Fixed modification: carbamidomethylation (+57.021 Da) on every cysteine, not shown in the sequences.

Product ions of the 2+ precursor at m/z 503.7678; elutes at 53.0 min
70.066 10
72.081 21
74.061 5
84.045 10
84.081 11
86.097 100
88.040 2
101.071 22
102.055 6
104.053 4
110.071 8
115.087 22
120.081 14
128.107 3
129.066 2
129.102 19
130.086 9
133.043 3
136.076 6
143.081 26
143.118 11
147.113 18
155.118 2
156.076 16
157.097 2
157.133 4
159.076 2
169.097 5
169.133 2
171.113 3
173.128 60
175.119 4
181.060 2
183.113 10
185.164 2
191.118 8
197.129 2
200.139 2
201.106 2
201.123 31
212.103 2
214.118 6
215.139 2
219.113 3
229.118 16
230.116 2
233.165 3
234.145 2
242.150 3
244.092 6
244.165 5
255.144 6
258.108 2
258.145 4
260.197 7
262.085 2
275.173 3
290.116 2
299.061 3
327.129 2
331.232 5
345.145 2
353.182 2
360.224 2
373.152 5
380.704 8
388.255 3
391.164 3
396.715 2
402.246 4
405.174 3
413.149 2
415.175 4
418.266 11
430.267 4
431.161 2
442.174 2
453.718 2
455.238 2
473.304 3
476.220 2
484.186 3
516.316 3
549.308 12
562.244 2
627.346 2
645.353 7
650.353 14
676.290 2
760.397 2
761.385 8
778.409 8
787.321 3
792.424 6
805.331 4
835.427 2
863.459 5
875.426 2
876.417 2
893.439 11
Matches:
1. LDQTMSALK [secure]
PTMs: none | Formula: C42H75N11O15S | Share of listed intensity explained: 46% | Bonds covered: 8 of 8 | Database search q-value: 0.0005 | Taxon: Mus musculus | Measured neutral mass: 1005.521 Da | Order not fixed by the main ion series: none
Matched peaks: imm. T (74.061); imm. Q-NH3 (84.045); imm. K-NH3 (84.081); imm. L/I (86.097); imm. D (88.040); imm. Q (101.071); imm. M (104.053); y1-H2O (129.102); y1-NH3 (130.086); y1 (147.113); a2 (201.123); b2 (229.118); y2 (260.197); internal-MSA (290.116); y3 (331.232); y7-H2O++ (380.704); internal-TMSA (391.164); y4 (418.266); y5 (549.308); y6 (650.353); b6 (676.290); y7-H2O (760.397); y7-NH3 (761.385); y7 (778.409); y8-H2O (875.426); y8-NH3 (876.417); y8 (893.439)

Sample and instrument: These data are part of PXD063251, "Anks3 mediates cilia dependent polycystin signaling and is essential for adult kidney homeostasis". The sample analysed here came from Mus musculus. Digestion: trypsin. Mass spectrometer used: Q Exactive Plus.